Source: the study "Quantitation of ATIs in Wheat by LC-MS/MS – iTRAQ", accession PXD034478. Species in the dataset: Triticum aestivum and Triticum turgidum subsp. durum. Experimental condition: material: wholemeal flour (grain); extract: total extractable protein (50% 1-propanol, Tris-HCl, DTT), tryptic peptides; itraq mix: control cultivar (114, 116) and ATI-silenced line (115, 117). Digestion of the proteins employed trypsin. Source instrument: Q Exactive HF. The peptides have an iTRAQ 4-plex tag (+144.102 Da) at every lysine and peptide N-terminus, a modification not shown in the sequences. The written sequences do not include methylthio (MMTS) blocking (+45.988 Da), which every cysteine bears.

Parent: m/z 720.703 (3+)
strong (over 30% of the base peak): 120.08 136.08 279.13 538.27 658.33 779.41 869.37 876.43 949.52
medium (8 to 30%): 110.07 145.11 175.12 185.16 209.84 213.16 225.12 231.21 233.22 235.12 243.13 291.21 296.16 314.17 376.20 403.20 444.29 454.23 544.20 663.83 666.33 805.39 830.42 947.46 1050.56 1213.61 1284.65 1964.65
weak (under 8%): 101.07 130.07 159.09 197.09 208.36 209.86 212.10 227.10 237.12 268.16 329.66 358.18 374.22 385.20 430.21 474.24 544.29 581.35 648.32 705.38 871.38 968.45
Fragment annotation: 658.33 = b_6, 120.08 = imm F, 876.43 = b_8, 949.52 = y_8, 538.27 = y_4, 136.08 = imm Y, 779.41 = y_6, 947.46 = b_9, 1050.56 = y_9, 1213.61 = y_10, 805.39 = b_7, 110.07 = imm H, 666.33 = y_5, 145.11 = whole tag, 376.20 = b_3, 175.12 = y_1, 235.12 = internal-PH, 1284.65 = y_11, 358.18 = b_3-H2O, 648.32 = y_5-H2O, 544.29 = b_5, 101.07 = imm Q
Candidates, best first:
1. SGSPANFAAYTGLLQPHER	99%
PTMs: only the fixed ones; Calculated monoisotopic mass: 2159.0882 Da; Share of listed intensity explained: 50%; Observed mass: 2159.087 Da; Peptide ends: one end was not made by the enzyme